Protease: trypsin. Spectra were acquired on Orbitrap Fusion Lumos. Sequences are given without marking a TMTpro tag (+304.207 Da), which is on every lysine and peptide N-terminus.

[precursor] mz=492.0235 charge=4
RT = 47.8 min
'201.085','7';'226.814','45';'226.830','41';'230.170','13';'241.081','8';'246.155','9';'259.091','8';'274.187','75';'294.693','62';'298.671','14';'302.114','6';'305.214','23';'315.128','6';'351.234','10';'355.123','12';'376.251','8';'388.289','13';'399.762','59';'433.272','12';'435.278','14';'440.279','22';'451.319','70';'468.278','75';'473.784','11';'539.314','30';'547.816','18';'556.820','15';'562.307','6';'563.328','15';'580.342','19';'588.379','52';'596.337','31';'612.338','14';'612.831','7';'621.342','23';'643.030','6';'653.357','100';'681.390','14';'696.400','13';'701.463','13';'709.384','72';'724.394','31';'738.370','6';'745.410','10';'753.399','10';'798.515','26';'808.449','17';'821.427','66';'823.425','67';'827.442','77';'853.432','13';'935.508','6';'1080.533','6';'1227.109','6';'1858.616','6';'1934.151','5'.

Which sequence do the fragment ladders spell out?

Precursor at m/z 492.0235 and 4+, hence neutral mass 1964.065 Da.

y ladder, starting at 19.018 for water plus a proton, read from the C-terminus:
y1 451.319: +432.301 = K(+304.21)
y2 588.379: +137.060 = H
y3 701.463: +113.084 = L/I
y4 798.515: +97.052 = P
Step from the last y ion to MH+: 1166.56 = a gap, not read here

Take a proton (1.007) as the start and read the b series from the N-terminus:
b1 468.278: +467.271 = Y with the terminal +304.21
b2 539.314: +71.036 = A
b3 596.337: +57.023 = G
b4 653.357: +57.020 = G
b5 724.394: +71.037 = A
b6 853.432: +129.038 = E

From b 853.432, y 798.515 and the neutral mass: 314.13 = a gap that could be Q + W

Result: YAGGAE[314.13]PLHK, incomplete where a mass is shown. Read L as L or I.

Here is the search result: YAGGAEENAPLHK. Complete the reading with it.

The gap of 314.13 is ENA, calculated 314.123.
The peptide's calculated mass is 1964.061 Da.

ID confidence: high
Labelled peaks:
internal AE	201.085
internal EE-H2O	241.081
internal EE	259.091
y2++	294.693
cleaved tag	305.214
internal ENA	315.128
y3++	351.234
y4++	399.762
y5++	435.278
a1	440.279
y1	451.319
b1	468.278
b2	539.314
y7-H2O++	547.816
y7++	556.820
y2	588.379
b3	596.337
y8-H2O++	612.338
y8-NH3++	612.831
y8++	621.342
b4	653.357
a5	696.400
y3	701.463
b5	724.394
y4	798.515
b6	853.432